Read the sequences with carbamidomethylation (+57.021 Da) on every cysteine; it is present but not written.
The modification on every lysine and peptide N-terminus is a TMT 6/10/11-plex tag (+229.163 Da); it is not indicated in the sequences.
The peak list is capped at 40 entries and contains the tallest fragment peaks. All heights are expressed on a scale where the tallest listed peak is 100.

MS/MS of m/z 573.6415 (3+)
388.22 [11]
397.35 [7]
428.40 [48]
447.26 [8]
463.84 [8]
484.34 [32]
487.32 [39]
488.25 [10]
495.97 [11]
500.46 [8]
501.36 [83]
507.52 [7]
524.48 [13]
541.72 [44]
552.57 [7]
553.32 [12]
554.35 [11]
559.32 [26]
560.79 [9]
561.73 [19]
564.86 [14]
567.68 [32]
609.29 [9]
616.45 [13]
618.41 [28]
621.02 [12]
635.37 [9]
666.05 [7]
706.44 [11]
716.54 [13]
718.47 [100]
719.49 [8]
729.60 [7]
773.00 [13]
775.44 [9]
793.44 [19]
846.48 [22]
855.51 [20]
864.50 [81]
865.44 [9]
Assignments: y4 (484.34), y6 +FS (718.47), y7 +H (855.51), y7++ (428.40), y8++ +A (463.84), y9++ +S (507.52), y11++ +FA (616.45), b3 +EEF (635.37), b4 +A (706.44), b5 +S (793.44), b5++ (397.35), b6 +A (864.50), b7++ +H (501.36), b9++ +FS (618.41), b11++ +PV (716.54), b12++ +L (773.00), b5-H2O (775.44), b6-H2O (846.48), b9-H2O++ (609.29), precursor-H2O+++ (567.68), y6 iso1 (719.49), b6 iso1 (865.44)
Peptide: EEFASAHFSPVLR
Estimated confidence: confident
Modifications: only the fixed ones
Molecular formula: C76[13C]4H120N19[15N]O22
Intensity explained: 68%
Cleavages seen: 9 of 12
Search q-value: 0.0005
Taxon: Homo sapiens
Measured neutral mass: 1717.903 Da

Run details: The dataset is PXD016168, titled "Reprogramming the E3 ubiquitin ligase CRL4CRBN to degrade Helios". Organism of origin: Homo sapiens. Experimental condition: run type: fraction series; strain: Jurkat; material: cells; health: T-cell acute lymphoblastic leukemia cell line; time: 4 hours; tmt channels: vehicle (DMSO) x3, ALV1 1 µM, ALV2 1 µM; fraction: 16. Proteins were subjected to digestion with trypsin. The mass spectrometer used was Orbitrap Fusion Lumos, with CID as the fragmentation method. MS2 resolution: low (0.5 m/z tolerance).